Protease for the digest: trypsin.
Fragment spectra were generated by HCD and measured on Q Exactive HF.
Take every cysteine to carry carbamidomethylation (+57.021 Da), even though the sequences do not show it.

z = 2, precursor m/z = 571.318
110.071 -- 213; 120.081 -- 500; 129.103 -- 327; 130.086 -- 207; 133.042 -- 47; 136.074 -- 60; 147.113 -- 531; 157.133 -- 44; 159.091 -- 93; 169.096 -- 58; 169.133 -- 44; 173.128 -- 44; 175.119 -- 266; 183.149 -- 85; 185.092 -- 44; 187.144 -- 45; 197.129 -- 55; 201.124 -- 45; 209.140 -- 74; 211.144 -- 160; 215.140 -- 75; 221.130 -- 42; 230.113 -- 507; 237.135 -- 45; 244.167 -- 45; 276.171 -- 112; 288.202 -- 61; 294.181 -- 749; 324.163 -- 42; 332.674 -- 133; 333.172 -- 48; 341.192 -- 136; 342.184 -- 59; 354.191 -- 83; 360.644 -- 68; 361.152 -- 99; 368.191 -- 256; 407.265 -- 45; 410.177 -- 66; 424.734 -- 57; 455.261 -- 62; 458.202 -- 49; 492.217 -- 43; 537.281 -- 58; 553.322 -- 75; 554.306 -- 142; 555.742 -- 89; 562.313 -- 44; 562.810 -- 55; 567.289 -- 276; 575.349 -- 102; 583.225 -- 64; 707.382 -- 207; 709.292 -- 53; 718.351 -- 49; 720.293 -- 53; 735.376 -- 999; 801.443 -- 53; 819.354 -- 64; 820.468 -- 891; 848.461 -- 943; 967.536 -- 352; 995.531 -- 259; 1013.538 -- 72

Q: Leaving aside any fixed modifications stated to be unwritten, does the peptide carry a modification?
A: None to report.

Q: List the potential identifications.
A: PSRPEPAIFK
Match probability: 99%

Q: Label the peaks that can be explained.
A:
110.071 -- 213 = n/a; 120.081 -- 500 = imm(F); 129.103 -- 327 = y1-H2O; 130.086 -- 207 = y1-NH3; 133.042 -- 47 = n/a; 136.074 -- 60 = n/a; 147.113 -- 531 = y1; 157.133 -- 44 = n/a; 159.091 -- 93 = n/a; 169.096 -- 58 = int(PA); 169.133 -- 44 = n/a; 173.128 -- 44 = n/a; 175.119 -- 266 = n/a; 183.149 -- 85 = n/a; 185.092 -- 44 = b2; 187.144 -- 45 = n/a; 197.129 -- 55 = n/a; 201.124 -- 45 = n/a; 209.140 -- 74 = n/a; 211.144 -- 160 = n/a; 215.140 -- 75 = n/a; 221.130 -- 42 = n/a; 230.113 -- 507 = n/a; 237.135 -- 45 = n/a; 244.167 -- 45 = n/a; 276.171 -- 112 = y2-H2O; 288.202 -- 61 = n/a; 294.181 -- 749 = y2; 324.163 -- 42 = b3-NH3; 332.674 -- 133 = b6^2; 333.172 -- 48 = n/a; 341.192 -- 136 = b3; 342.184 -- 59 = n/a; 354.191 -- 83 = n/a; 360.644 -- 68 = n/a; 361.152 -- 99 = n/a; 368.191 -- 256 = b7^2; 407.265 -- 45 = y3; 410.177 -- 66 = n/a; 424.734 -- 57 = b8^2; 455.261 -- 62 = n/a; 458.202 -- 49 = n/a; 492.217 -- 43 = n/a; 537.281 -- 58 = n/a; 553.322 -- 75 = n/a; 554.306 -- 142 = n/a; 555.742 -- 89 = n/a; 562.313 -- 44 = parent-H2O^2; 562.810 -- 55 = parent-NH3^2; 567.289 -- 276 = b5; 575.349 -- 102 = y5; 583.225 -- 64 = n/a; 707.382 -- 207 = a7; 709.292 -- 53 = n/a; 718.351 -- 49 = b7-NH3; 720.293 -- 53 = n/a; 735.376 -- 999 = b7; 801.443 -- 53 = y7; 819.354 -- 64 = n/a; 820.468 -- 891 = a8; 848.461 -- 943 = b8; 967.536 -- 352 = a9; 995.531 -- 259 = b9; 1013.538 -- 72 = n/a

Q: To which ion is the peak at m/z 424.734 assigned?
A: m/z 424.734 represents b8^2, namely the first 8 residues (PSRPEPAI), charge 2+.

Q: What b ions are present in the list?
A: b2, b3, b5, b6, b7, b8 and b9.